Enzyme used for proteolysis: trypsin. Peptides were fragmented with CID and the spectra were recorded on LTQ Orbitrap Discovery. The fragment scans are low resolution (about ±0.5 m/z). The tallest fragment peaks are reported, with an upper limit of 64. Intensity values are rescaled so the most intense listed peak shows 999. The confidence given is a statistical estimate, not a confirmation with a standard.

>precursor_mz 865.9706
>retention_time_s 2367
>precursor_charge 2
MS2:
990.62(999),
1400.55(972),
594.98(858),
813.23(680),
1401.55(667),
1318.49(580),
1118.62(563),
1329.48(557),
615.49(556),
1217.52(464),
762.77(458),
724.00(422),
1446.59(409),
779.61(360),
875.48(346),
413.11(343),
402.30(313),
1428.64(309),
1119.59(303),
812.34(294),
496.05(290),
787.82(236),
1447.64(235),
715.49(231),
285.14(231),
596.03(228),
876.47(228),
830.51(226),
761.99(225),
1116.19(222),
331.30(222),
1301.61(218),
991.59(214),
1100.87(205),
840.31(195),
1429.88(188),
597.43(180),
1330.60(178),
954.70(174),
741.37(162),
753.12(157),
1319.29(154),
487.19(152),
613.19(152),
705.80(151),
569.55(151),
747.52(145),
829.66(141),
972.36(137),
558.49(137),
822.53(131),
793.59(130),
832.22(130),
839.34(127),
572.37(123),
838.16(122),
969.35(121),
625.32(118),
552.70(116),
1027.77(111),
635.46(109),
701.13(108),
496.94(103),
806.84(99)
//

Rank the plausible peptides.
[Carbamidomethyl]-VQQTVQDLFGRAPSK (fairly high, 90%)

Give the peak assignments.
990.62 is y9; 1400.55 is b12; 1401.55 is b12 M+1; 1318.49 is y12; 1118.62 is y10; 1329.48 is b11; 615.49 is y6; 1217.52 is y11; 724.00 is y13^2; 1446.59 is y13; 875.48 is y8; 413.11 is b3; 402.30 is y4; 1119.59 is y10 M+1; 496.05 is y9^2 or b4-H2O; 787.82 is y14^2; 1447.64 is y13 M+1; 285.14 is b2; 876.47 is y8 M+1; 331.30 is y3; 1301.61 is y12-NH3 or a11; 991.59 is y9 M+1; 1330.60 is b11 M+1; 741.37 is b6; 613.19 is b5; 558.49 is y5; 839.34 is b7-NH3; 969.35 is b8

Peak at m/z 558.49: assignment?
The m/z 558.49 peak is y5, meaning the last 5 residues (RAPSK), charge 1+.

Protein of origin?
Stress-70 protein, mitochondrial (Hspa9, P38647), residues 395 to 409.

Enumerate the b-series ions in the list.
b2, b3, b5, b6, b8, b11 and b12.